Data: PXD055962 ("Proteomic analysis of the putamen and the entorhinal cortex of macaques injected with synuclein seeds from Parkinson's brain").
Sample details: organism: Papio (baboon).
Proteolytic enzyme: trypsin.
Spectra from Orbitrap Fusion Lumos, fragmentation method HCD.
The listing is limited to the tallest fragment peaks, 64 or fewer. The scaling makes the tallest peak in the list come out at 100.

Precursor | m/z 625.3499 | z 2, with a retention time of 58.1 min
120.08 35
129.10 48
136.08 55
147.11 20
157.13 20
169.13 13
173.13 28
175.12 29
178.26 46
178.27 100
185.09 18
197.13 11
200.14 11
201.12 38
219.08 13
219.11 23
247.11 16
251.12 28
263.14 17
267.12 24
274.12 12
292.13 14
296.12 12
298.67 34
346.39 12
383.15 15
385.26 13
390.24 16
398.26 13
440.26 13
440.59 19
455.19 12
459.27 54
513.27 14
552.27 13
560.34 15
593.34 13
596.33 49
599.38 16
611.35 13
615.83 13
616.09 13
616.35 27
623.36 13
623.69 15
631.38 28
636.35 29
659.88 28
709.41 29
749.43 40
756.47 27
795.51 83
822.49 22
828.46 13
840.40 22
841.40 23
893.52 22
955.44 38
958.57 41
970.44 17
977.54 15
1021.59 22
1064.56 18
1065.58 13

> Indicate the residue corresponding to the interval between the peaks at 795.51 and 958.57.
Gap of 163.06 observed, consistent with residue mass 163.06 for tyrosine (Y).

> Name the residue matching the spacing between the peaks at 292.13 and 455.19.
Peak-to-peak difference 163.06; matches tyrosine (Y), residue mass 163.06.

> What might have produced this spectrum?
QYYPVTIPLR
Reliability: 0.99
Not ruled out: n/a

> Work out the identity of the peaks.
175.12  y1
385.26  y3
599.38  y5
795.51  y7
398.26  y7++
958.57  y8
292.13  b2
455.19  b3
274.12  b2-H2O
616.35  precursor-H2O++
136.08  immonium Y